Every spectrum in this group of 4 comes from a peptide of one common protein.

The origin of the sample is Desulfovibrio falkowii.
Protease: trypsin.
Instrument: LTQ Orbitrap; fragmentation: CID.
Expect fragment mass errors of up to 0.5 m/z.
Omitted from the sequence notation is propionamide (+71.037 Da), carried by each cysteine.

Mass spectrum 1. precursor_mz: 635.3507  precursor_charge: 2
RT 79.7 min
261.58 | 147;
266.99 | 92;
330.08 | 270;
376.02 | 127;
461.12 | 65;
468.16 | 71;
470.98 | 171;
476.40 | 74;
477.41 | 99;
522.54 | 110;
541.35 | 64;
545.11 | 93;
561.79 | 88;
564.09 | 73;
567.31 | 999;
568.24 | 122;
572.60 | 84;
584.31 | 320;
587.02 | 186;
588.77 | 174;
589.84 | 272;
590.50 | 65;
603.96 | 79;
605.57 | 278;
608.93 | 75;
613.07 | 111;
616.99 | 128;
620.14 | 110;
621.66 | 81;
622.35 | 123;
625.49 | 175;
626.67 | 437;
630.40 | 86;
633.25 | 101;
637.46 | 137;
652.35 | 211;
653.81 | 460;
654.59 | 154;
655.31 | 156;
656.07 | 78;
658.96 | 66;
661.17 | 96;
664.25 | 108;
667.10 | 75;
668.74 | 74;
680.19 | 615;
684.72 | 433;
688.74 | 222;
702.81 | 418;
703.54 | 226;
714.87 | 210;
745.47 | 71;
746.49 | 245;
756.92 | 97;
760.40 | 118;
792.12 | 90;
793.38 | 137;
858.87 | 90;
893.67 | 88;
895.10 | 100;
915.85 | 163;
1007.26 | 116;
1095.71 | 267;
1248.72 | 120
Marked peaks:
567.31 y5
680.19 y6 +L
793.38 y7 +L
470.98 y8²⁺ +F
330.08 b3 +TEV
477.41 b4 +F
590.50 b5 +L
703.54 b6 +L
1095.71 b10
626.67 parent-H2O²⁺
568.24 y5 13C
Potential peptides:
- TEVFLLPSAHR	99%

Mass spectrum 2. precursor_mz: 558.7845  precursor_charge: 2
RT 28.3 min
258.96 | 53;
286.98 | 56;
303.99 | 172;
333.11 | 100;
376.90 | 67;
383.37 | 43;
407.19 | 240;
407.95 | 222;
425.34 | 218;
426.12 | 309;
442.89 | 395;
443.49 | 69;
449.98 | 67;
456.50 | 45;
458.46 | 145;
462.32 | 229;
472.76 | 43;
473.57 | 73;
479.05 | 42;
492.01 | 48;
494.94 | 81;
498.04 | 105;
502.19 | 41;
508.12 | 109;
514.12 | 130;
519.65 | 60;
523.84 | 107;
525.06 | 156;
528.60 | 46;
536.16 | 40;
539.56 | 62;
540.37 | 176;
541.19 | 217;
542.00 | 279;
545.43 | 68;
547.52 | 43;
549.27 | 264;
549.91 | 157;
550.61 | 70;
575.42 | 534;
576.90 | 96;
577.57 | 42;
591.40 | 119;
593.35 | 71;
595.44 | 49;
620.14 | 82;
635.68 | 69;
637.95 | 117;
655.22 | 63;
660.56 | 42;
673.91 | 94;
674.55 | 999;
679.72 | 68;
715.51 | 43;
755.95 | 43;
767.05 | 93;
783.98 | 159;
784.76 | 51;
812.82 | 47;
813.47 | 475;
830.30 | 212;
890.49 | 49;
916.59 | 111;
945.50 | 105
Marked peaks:
333.11 y3 +SAR
462.32 y4 +E
575.42 y5 +L
674.55 y6 +V
830.30 y8 +GV
945.50 y9 +D
286.98 b3 +NGD
442.89 b5 +GV
542.00 b6 +V
655.22 b7 +L
525.06 b6-NH3
258.96 a3
549.91 parent-H2O²⁺
Potential peptides:
- NGDGVVLESAR	99%

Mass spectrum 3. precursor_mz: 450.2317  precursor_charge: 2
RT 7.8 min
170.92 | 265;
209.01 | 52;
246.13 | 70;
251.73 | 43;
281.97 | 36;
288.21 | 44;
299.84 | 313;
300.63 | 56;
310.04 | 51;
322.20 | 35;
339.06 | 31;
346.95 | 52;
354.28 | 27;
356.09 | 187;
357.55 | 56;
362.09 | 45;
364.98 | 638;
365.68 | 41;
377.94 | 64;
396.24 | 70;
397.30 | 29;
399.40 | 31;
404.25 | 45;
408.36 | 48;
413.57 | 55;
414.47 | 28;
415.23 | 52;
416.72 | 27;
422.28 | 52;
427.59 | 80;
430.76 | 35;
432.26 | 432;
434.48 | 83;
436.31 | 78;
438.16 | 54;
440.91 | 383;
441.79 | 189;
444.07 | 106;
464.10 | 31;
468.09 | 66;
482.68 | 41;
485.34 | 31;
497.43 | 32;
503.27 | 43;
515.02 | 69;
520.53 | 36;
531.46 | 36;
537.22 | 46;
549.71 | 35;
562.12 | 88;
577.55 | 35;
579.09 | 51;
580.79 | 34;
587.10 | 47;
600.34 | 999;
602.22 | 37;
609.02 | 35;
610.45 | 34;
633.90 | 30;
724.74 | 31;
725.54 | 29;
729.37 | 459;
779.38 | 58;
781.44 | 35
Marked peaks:
246.13 y2 +AR
432.26 y4 +GE
503.27 y5 +A
600.34 y6 +P
729.37 y7 +E
364.98 y7²⁺
170.92 b2 +AV
468.09 b5 +EPA
485.34 y5-H2O
356.09 y7-H2O²⁺
440.91 parent-H2O²⁺
Potential peptides:
- AVEPAGEAR	99%

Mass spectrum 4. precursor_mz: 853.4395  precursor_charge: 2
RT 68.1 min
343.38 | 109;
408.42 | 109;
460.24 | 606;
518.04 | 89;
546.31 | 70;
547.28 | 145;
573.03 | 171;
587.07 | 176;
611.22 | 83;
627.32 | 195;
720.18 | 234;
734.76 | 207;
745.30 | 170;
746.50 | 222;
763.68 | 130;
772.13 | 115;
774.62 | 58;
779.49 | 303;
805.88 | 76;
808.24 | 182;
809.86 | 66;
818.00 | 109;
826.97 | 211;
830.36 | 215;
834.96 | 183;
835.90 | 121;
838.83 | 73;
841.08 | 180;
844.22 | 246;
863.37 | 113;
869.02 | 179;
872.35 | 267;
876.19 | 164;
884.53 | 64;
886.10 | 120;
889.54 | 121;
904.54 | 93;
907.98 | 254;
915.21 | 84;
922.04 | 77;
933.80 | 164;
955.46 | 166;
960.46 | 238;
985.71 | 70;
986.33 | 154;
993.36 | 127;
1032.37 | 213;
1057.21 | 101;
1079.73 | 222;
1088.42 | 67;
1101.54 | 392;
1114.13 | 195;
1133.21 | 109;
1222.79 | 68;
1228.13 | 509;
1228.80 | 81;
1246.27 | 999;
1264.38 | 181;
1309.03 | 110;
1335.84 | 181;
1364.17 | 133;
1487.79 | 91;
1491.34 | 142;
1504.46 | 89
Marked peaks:
460.24 y4
573.03 y5 +I
889.54 y8 +NTT
986.33 y9 +P
1101.54 y10 +D
1264.38 y11 +Y
746.50 y14²⁺ +VGA
720.18 b7
1032.37 b10 +PNT
1246.27 b12 +TI
872.35 y8-NH3
587.07 b6-H2O
844.22 parent-H2O²⁺
Potential peptides:
- LTVGAYDPNTTIPESK	99%

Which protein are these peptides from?
Formate dehydrogenase-N subunit alpha (fdnG, A0ABQ0EAL2).

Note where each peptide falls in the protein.
TEVFLLPSAHR (599-609), AVEPAGEAR (629-637), NGDGVVLESAR (925-935), LTVGAYDPNTTIPESK (981-996).

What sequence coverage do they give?
47 of 1012 residues (5%).